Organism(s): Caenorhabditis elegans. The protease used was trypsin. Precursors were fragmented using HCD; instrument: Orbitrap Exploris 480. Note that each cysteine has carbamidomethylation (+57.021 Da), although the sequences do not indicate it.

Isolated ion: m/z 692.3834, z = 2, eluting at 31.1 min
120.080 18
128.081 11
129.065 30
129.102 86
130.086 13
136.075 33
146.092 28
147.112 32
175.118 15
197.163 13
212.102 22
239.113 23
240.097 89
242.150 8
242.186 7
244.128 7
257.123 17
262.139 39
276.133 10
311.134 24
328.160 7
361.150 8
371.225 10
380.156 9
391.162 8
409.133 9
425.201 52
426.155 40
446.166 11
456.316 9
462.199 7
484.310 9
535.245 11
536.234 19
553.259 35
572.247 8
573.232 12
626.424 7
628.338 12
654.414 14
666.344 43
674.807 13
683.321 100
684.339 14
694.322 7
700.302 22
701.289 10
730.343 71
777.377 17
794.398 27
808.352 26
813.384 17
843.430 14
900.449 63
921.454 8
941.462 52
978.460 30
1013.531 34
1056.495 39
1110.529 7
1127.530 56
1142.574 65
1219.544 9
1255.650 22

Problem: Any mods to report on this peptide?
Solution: Nope.

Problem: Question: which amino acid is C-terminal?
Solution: Arginine, i.e. R.

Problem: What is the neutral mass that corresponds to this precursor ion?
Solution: Multiplying (m/z − 1.00728) by 2 gives a neutral mass of 1382.752 Da.

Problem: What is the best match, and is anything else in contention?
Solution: KIEIGLPNEQSR
Confidence: high

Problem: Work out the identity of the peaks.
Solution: 175.118 [y1] | 242.186 [b2] | 371.225 [b3] | 456.316 [a4] | 484.310 [b4] | 626.424 [a6] | 628.338 [y11^2+] | 654.414 [b6] | 730.343 [y6] | 843.430 [y7] | 900.449 [y8] | 1013.531 [y9] | 1142.574 [y10] | 1255.650 [y11]

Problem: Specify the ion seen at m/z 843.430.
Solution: The m/z 843.430 peak is y7, meaning the last 7 residues (LPNEQSR), charge 1+.

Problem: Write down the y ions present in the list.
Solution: y1, y6, y7, y8, y9, y10 and y11.

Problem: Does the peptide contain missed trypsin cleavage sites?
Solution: 1 left uncut: after K1.

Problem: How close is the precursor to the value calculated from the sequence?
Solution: Compared with the calculated m/z (692.3832), the error amounts to +0.3 ppm.